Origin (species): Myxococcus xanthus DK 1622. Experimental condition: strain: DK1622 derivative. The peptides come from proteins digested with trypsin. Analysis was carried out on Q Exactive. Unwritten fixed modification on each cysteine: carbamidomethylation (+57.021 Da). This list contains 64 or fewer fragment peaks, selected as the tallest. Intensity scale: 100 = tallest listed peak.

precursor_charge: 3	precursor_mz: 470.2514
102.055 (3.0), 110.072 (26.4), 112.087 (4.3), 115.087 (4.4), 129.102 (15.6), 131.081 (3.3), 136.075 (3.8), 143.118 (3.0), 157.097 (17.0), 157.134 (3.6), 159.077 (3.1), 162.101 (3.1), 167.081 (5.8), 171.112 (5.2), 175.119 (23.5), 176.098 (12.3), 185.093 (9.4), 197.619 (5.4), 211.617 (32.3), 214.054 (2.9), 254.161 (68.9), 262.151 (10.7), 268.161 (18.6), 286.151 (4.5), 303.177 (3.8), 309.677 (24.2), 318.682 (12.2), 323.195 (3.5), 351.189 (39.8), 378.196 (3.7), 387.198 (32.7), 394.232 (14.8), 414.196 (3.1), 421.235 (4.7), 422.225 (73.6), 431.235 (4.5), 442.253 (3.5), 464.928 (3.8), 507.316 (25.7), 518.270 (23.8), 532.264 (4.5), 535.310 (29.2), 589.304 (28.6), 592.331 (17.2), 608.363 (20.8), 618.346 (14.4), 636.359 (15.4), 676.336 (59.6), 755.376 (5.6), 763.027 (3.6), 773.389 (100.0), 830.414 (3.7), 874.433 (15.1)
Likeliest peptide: RGHAITPSASQQR 99%
Modifications: none; Elemental formula: C57H97N23O19; Calculated mass: 1407.7331 Da; Mass error: -0.5 ppm; Backbone bonds with an ion: 10 of 12; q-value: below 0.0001; Protein's organism: Myxococcus xanthus; Measured neutral mass: 1407.732 Da; Stretches of unproven order: R1-H3
Ions assigned:
- 110.072: Imm-H
- 112.087: Imm-R-NH3
- 131.081: internal-SA-CO
- 157.097: internal-PS-CO
- 159.077: internal-SA
- 167.081: internal-PS-H2O
- 175.119: y1
- 176.098: b3++
- 185.093: internal-PS
- 211.617: b4++
- 268.161: b5++
- 286.151: y2-NH3
- 303.177: y2
- 309.677: b6-H2O++
- 318.682: b6++
- 323.195: a3
- 351.189: b3
- 378.196: y7-H2O++
- 387.198: y7++
- 394.232: a4
- 422.225: b4
- 431.235: y3
- 507.316: a5
- 518.270: y4
- 535.310: b5
- 589.304: y5
- 608.363: a6
- 618.346: b6-H2O
- 636.359: b6
- 676.336: y6
- 755.376: y7-H2O
- 773.389: y7
- 874.433: y8